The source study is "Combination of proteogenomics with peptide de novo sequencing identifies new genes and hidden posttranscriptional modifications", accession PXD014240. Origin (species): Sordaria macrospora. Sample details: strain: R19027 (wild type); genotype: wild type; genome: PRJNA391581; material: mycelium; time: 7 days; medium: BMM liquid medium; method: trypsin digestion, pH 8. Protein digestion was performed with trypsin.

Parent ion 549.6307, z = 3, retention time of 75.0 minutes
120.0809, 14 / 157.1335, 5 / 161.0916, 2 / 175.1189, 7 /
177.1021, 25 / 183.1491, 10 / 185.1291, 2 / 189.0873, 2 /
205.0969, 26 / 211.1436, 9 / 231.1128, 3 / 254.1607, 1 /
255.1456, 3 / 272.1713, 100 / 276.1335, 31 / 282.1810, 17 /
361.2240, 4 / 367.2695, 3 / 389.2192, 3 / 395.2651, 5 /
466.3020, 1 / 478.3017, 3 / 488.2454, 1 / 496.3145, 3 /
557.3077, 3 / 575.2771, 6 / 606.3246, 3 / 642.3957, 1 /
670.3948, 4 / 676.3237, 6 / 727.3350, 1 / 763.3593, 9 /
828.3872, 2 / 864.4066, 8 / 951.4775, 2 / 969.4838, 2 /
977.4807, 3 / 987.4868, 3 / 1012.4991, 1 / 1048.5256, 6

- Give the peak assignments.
  y1 (175.1189), y2 (272.1713), y4 (488.2454), y5 (575.2771), y6 (676.3237), y7 (763.3593), y8 (864.4066), y9 (977.4807), y10 (1048.5256), b2 (205.0969), b3 (276.1335), b4 (389.2192), b7 (670.3948), y2-H2O (254.1607), y2-NH3 (255.1456), a2 (177.1021), a4 (361.2240), a7 (642.3957), int AI-CO (157.1335), int TS-CO (161.0916), int IP-CO (183.1491), int AI (185.1291), int TS (189.0873), int IP (211.1436), int AIP (282.1810), int AIPL (395.2651), int PLALT (496.3145), immonium F (120.0809)

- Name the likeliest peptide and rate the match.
  #1 GFAIPLALTSTSTDPR [99%]

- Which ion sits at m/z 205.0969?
  The peak at m/z 205.0969 belongs to b2, i.e. the first 2 residues (GF), charge 1+.

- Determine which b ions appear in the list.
  b2, b3, b4 and b7.

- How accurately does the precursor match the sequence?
  Calculated m/z 549.6298 implies an error of +1.7 ppm.

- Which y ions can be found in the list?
  y1, y2, y4, y5, y6, y7, y8, y9 and y10.